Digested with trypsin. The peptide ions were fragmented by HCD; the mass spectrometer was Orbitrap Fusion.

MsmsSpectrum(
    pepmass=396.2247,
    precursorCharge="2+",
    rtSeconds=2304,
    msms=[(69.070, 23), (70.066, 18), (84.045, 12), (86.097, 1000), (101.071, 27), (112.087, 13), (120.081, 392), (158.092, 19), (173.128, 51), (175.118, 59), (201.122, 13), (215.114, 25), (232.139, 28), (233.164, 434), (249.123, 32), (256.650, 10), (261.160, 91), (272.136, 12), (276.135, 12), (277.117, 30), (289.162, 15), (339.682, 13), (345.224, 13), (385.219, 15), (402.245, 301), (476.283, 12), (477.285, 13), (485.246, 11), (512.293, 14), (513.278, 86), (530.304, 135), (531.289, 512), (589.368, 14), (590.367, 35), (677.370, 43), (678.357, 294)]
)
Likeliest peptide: IFEGLGR
Reliability: firm, 99%
Precursor mass error: +1.4 ppm | Intensity explained: 88% | Cleavages seen: 6 of 6 | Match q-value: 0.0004 | Neutral mass: 790.435 Da | Order not shown by the fragments: none
Interpreted peaks:
* 84.045 = Imm-E-H2O
* 86.097 = Imm-L/I
* 112.087 = Imm-R-NH3
* 120.081 = Imm-F
* 158.092 = y1-NH3
* 175.118 = y1
* 215.114 = y2-NH3
* 232.139 = y2
* 233.164 = a2
* 249.123 = int(FE-CO)
* 261.160 = b2
* 277.117 = int(FE)
* 339.682 = y6^2
* 345.224 = y3
* 385.219 = y4-NH3
* 402.245 = y4
* 513.278 = y5-H2O
* 531.289 = y5
* 678.357 = y6